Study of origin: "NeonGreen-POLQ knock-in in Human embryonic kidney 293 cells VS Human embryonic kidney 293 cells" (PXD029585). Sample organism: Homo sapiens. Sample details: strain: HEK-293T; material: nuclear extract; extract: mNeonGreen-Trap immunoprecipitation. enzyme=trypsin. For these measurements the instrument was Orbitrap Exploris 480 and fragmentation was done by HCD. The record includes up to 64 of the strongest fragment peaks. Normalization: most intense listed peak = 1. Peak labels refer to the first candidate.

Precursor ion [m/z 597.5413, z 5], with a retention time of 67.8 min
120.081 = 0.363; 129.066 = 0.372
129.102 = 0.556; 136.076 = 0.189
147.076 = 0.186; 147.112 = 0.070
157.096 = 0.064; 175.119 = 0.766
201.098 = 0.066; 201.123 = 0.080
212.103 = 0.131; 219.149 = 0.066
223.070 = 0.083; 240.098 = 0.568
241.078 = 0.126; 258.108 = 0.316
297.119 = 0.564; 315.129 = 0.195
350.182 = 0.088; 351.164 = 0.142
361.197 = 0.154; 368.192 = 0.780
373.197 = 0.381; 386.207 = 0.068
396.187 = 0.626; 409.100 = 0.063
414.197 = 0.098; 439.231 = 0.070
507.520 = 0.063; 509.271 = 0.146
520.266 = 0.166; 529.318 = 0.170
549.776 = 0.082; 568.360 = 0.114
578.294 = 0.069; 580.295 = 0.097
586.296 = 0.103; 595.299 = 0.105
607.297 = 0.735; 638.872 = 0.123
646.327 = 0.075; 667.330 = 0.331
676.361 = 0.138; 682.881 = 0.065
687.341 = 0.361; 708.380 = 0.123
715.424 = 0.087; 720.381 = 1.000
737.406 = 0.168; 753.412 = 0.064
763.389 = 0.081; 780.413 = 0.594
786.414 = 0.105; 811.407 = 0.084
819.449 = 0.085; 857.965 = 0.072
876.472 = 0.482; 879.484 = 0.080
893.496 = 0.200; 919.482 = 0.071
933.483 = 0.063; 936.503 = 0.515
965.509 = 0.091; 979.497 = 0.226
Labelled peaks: y1 +K 147.112; y11++ 638.872; y14++ +AAS 753.412; b5 529.318; y1-H2O 129.102
Best hit: KAVVMPLQLIQEQAASPNAEIHILKNK
Estimated confidence: 0.60